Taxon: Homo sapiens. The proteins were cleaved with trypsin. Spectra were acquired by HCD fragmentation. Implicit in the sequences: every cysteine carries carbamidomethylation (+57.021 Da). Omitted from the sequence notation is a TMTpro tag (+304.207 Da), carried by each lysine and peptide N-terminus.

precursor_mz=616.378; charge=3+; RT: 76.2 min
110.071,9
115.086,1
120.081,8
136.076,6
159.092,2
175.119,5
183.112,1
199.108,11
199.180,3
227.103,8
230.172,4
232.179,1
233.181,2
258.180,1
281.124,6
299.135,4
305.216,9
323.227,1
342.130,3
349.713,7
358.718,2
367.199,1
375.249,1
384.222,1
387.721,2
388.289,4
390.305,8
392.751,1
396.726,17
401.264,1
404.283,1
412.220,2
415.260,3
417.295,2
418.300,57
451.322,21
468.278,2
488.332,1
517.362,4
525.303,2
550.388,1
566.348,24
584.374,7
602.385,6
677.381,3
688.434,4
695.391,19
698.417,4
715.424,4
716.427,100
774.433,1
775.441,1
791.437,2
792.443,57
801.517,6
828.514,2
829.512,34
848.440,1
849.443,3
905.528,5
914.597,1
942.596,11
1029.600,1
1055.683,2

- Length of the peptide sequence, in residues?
  11 residues in total.

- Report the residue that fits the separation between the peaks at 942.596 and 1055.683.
  Peak-to-peak difference 113.087; matches leucine or isoleucine (L/I), residue mass 113.084.

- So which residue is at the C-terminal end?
  Residue: lysine (K).

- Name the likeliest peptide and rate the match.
  IPSNILLPEDK, probability 99%

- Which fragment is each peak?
  y1 (451.322), y2 (566.348), y3 (695.391), y4 (792.443), y4 2+ (396.726), y5 (905.528), b1 (418.300), b3 (602.385), b4 (716.427), b5 (829.512), b6 (942.596), b7 (1055.683), y3-H2O (677.381), y4-H2O (774.433), y4-H2O 2+ (387.721), b3-H2O (584.374), b4-H2O (698.417), a1 (390.305), a4 (688.434), a5 (801.517), a6 (914.597), internal PE-CO (199.108), internal PE (227.103), internal PSN-H2O (281.124), internal PSN (299.135), internal PED (342.130), internal PSNI (412.220), internal PSNIL (525.303), cleaved tag (305.216)

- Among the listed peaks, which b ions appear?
  b1, b3, b4, b5, b6 and b7.

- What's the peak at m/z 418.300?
  Ion b1 is the peak at m/z 418.300: the first residue (I), charge 1+.